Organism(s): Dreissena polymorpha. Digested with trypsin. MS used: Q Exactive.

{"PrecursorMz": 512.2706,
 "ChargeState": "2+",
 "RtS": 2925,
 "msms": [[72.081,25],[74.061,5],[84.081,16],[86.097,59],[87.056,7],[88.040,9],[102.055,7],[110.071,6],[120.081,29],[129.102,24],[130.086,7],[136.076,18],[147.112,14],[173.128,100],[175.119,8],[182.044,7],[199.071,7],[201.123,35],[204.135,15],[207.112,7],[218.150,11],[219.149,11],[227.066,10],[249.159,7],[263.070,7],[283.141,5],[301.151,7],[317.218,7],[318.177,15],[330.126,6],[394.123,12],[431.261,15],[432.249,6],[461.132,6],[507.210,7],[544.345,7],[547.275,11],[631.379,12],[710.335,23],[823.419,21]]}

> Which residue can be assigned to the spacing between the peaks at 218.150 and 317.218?
A gap of 99.068 fits valine (V), residue mass 99.068.

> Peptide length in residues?
9 residues.

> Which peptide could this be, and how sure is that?
#1 SLLYDDVAK	near certain

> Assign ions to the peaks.
173.128 a2
86.097 immonium L/I
201.123 b2
72.081 immonium V
129.102 y1-H2O
710.335 y6
823.419 y7
136.076 immonium Y
84.081 immonium K-NH3
147.112 y1
394.123 internal YDD
218.150 y2
547.275 y5
88.040 immonium D
317.218 y3
507.210 internal LYDD
130.086 y1-NH3
432.249 y4

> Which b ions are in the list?
b2.

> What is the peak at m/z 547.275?
The peak at m/z 547.275 is assigned to y5, which represents the last 5 residues (DDVAK), charge 1+.